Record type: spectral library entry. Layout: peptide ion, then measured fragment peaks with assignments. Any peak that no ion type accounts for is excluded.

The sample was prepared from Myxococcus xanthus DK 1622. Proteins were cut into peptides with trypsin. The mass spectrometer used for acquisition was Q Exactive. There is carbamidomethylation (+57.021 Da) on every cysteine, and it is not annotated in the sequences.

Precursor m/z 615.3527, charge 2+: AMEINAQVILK
```text
(86.097, 100) <immonium L/I>
(101.071, 13) <immonium Q>
(102.056, 11) <immonium E>
(104.053, 15) <immonium M>
(129.103, 32) <y1-18>
(130.087, 12) <y1-17>
(147.113, 23) <y1>
(175.090, 81) <a2>
(203.085, 57) <b2>
(260.197, 15) <y2>
(299.172, 8) <internal INA>
(314.144, 6) <internal NAQ>
(332.127, 29) <b3>
(373.280, 10) <y3>
(413.217, 19) <internal NAQV>
(472.349, 9) <y4>
(600.405, 6) <y5>
(671.444, 12) <y6>
(785.493, 26) <y7>
(898.577, 20) <y8>
(1027.615, 18) <y9>
```
Certainty: near certain

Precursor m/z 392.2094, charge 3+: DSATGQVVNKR
```text
(84.045, 16) <immonium Q-17>
(87.056, 3) <immonium N>
(88.040, 39) <a1>
(101.072, 26) <immonium Q>
(112.087, 4) <immonium R-17>
(131.082, 26) <internal SA-28>
(141.066, 10) <internal SA-18>
(145.097, 22) <internal AT-28>
(155.081, 5) <internal AT-18>
(158.092, 3) <y1-17>
(159.077, 19) <internal SA>
(173.092, 18) <internal AT>
(175.071, 100) <a2>
(175.119, 31) <y1>
(185.056, 42) <b2-18>
(186.087, 31) <internal GQ>
(203.066, 29) <b2>
(243.145, 3) <internal NK>
(256.093, 17) <b3-18>
(258.667, 3) <y4^2+>
(269.124, 5) <internal TGQ-18>
(285.157, 4) <internal GQV>
(287.135, 20) <internal TGQ>
(303.214, 7) <y2>
(308.199, 11) <y5^2+>
(358.170, 4) <internal ATGQ>
(363.717, 24) <y6-17^2+>
(372.229, 8) <y6^2+>
(386.203, 7) <precursor-18^3+>
(400.229, 6) <y3-17>
(400.740, 45) <y7^2+>
(417.257, 37) <y3>
(442.260, 11) <y8-18^2+>
(442.752, 8) <y8-17^2+>
(451.264, 46) <y8^2+>
(477.776, 8) <y9-18^2+>
(486.783, 18) <y9^2+>
(516.325, 70) <y4>
(598.366, 3) <y5-17>
(615.394, 64) <y5>
(726.427, 4) <y6-17>
(743.451, 8) <y6>
(783.452, 9) <y7-17>
(800.474, 31) <y7>
```
Certainty: near certain

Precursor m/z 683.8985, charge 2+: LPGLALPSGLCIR
```text
(143.118, 7) <internal GL-28>
(155.082, 15) <internal PG>
(157.133, 6) <internal LA-28>
(171.113, 5) <internal GL>
(175.119, 19) <y1>
(183.149, 12) <a2>
(185.129, 5) <internal LA>
(211.144, 9) <b2>
(240.170, 8) <a3>
(242.150, 8) <internal GLA>
(268.165, 35) <b3>
(339.203, 34) <internal PGLA>
(353.255, 12) <a4>
(381.249, 4) <b4>
(424.292, 19) <a5>
(452.286, 26) <b5>
(537.375, 10) <a6>
(565.366, 5) <b6>
(627.350, 7) <y12^2+>
(705.371, 5) <y6>
(785.398, 5) <y7-17>
(802.423, 100) <y7>
(915.512, 22) <y8>
(986.547, 28) <y9>
(1099.619, 2) <y10>
(1156.644, 14) <y11>
```
Certainty: near certain

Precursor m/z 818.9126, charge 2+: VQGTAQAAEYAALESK
```text
(129.102, 24) <y1-18>
(136.076, 22) <immonium Y>
(147.113, 12) <y1>
(159.077, 7) <internal GT>
(186.088, 8) <internal QG>
(200.103, 6) <internal AQ>
(211.108, 33) <b2-17>
(212.103, 22) <internal GTA-18>
(228.134, 100) <b2>
(230.112, 6) <internal GTA>
(234.145, 32) <y2>
(268.132, 6) <b3-17>
(285.155, 32) <b3>
(345.176, 11) <y3-18>
(358.172, 8) <internal QGTA>
(363.191, 13) <y3>
(368.194, 6) <b4-18>
(386.203, 6) <b4>
(439.228, 9) <b5-18>
(476.271, 20) <y4>
(547.307, 22) <y5>
(618.344, 26) <y6>
(760.371, 24) <y15-18^2+>
(781.412, 28) <y7>
(910.448, 30) <y8>
(981.491, 68) <y9>
(1052.529, 62) <y10>
(1163.554, 11) <y11-17>
(1180.588, 31) <y11>
(1251.626, 40) <y12>
(1391.678, 8) <y14-18>
(1409.703, 63) <y14>
```
Certainty: near certain